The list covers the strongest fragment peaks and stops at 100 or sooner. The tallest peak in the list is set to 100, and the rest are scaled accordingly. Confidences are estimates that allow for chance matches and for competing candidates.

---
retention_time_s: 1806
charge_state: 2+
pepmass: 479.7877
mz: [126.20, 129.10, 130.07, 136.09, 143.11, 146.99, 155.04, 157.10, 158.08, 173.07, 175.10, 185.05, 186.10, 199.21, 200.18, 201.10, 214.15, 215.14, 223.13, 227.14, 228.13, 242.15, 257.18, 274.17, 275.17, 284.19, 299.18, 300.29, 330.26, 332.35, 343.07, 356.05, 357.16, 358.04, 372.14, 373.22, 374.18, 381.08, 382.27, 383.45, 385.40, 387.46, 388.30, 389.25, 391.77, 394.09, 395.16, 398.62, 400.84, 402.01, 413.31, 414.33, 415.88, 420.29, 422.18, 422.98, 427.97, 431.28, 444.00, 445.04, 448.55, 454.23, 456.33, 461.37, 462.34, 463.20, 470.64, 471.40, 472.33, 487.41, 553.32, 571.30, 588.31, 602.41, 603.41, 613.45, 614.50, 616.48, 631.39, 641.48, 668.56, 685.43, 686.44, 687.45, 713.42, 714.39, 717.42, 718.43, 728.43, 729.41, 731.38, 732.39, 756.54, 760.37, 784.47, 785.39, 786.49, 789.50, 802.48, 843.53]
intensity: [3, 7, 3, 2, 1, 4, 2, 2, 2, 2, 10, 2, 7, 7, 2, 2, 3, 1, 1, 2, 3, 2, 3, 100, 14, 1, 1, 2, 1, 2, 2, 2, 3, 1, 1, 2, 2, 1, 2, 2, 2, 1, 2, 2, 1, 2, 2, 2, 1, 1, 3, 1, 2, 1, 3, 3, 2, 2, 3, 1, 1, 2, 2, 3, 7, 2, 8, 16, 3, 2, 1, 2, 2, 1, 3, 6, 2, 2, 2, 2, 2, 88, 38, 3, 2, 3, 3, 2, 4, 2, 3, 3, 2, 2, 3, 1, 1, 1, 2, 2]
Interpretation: QLTQITVR
P(correct): 35%
Alternatives: QLTEKLAR (25%); QISANGLKK (10%); something unlisted (30%)
Observed mass: 957.561 Da
Peak identities (top candidate): y2 at 274.17, b6 at 685.43, b6 isotope at 686.44, y1 at 175.10, b7 at 784.47, y2-NH3 at 257.18, a2 at 214.15, y6 at 717.42, y1-H2O at 157.10, b7 isotope at 785.39

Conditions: Protease for the digest: trypsin. The measurements used Orbitrap Fusion as the mass spectrometer and HCD for fragmentation. Fragment tolerance: 0.5 m/z.